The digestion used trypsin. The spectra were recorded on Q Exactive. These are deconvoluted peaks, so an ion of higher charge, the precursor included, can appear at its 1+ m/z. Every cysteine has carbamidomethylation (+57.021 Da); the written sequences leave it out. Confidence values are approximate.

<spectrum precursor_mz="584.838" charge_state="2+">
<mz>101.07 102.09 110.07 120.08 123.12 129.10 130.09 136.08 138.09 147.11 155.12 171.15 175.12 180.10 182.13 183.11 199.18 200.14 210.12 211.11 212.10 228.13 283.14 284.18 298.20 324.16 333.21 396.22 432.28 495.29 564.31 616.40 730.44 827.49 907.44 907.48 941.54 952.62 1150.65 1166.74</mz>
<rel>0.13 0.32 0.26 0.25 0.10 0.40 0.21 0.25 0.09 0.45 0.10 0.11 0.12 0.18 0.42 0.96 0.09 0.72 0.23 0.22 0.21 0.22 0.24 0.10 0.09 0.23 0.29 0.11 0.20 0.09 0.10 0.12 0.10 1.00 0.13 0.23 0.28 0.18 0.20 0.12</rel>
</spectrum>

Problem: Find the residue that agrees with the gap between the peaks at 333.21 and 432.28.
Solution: The gap comes to 99.07. The residue that fits is valine (V), residue mass 99.07.

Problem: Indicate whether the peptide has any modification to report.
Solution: No.

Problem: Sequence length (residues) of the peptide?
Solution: Number of residues: 11.

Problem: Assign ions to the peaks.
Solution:
147.11,y1
333.21,y3
432.28,y4
616.40,y6
730.44,y7
827.49,y8
941.54,y9
228.13,b2
129.10,y1-H2O
130.09,y1-NH3
210.12,b2-H2O
211.11,b2-NH3
324.16,b3-H2O
101.07,a1
200.14,a2
212.10,int NP
283.14,int PNA
396.22,int PNAL
495.29,int PNALV

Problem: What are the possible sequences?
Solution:
1. QVNPNALVSVK - secure, 99%

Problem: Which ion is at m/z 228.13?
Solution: What appears at m/z 228.13 is b2, namely the first 2 residues (QV), charge 1+.

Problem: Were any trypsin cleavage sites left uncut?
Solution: Missed cleavages: none.